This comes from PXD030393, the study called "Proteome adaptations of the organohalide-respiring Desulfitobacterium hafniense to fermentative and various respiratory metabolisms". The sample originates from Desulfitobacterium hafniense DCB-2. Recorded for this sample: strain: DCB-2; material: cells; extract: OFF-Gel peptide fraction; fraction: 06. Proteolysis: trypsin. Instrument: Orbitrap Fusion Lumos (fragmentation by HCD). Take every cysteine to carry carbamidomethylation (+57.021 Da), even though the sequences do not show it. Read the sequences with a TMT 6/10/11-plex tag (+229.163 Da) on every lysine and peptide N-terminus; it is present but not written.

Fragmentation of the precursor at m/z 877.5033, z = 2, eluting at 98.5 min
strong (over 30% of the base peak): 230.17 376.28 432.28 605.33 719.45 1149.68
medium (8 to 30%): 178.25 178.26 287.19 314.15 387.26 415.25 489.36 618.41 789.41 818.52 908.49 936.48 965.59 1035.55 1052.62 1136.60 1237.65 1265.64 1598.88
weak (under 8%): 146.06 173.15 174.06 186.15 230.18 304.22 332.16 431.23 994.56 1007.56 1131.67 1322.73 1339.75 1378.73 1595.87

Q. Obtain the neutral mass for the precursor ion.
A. 1752.992 Da, calculated as (m/z − 1.00728) × 2.

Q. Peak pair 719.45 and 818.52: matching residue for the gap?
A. For a gap of 99.07, the match is valine (V), with residue mass 99.07.

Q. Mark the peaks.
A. 230.17: tag ion | 287.19: b1 | 314.15: int PSF-H2O | 332.16: int PSF | 376.28: y1 | 387.26: a2 | 415.25: b2 | 431.23: int PSFV | 489.36: y2 | 605.33: b3 | 618.41: y3 | 719.45: y4 | 789.41: b5 | 818.52: y5 | 908.49: a6 | 936.48: b6 | 965.59: y6 | 1007.56: a7 | 1035.55: b7 | 1052.62: y7 | 1131.67: y8-H2O | 1136.60: b8 | 1149.68: y8 | 1237.65: a9 | 1265.64: b9 | 1322.73: y9-NH3 | 1339.75: y9 | 1378.73: b10

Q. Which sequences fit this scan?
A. {"GQW(kyn)PSFVTEIK": "90%"}

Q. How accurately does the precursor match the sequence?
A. By calculation the m/z is 877.4981, which means an error of +5.9 ppm.